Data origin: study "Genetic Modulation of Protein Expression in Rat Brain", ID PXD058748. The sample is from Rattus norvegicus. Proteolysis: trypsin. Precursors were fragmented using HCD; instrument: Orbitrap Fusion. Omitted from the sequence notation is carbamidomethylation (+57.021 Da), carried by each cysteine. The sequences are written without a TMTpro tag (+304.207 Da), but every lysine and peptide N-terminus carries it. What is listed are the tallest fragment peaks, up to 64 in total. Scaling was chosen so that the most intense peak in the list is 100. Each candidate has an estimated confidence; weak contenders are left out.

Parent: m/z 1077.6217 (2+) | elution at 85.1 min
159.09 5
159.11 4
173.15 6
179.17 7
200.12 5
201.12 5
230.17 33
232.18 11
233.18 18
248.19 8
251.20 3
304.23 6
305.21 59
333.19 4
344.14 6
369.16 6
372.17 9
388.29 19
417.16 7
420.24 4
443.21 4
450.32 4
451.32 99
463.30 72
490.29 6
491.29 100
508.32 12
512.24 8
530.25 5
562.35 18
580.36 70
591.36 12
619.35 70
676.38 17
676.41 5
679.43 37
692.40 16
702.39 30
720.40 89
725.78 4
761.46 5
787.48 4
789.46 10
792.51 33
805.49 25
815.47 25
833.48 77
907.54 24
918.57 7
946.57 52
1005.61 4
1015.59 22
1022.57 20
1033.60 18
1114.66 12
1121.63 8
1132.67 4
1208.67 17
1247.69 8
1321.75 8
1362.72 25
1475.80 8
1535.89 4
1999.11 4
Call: WQTLLSVDDLVEK 0.99
Modifications: only the fixed ones | Mass error: +2.8 ppm | Explained intensity: 83% | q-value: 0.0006 | Measured neutral mass: 2153.229 Da | Order taken from the database: none
Fragment matches:
491.29	b1+
451.32	y1+
720.40	b3+
833.48	b4+
463.30	a1+
580.36	y2+
619.35	b2+
305.21	whole tag
946.57	b5+
679.43	y3+
792.51	y4+
702.39	b3-H2O+
815.47	b4-H2O+
805.49	a4+
1362.72	b9+
907.54	y5+
1015.59	b6-H2O+
1022.57	y6+
1033.60	b6+
562.35	y2-H2O+
1208.67	y8+
692.40	a3+
591.36	a2+
1114.66	b7-H2O+
1321.75	y9+
1475.80	b10+
1121.63	y7+
1247.69	b8+
918.57	a5+
417.16	int(SVDD)
344.14	int(DDL)
159.09	imm(W)
201.12	int(LS)
443.21	int(VDDL)
1535.89	y11+
1005.61	a6+
1132.67	b7+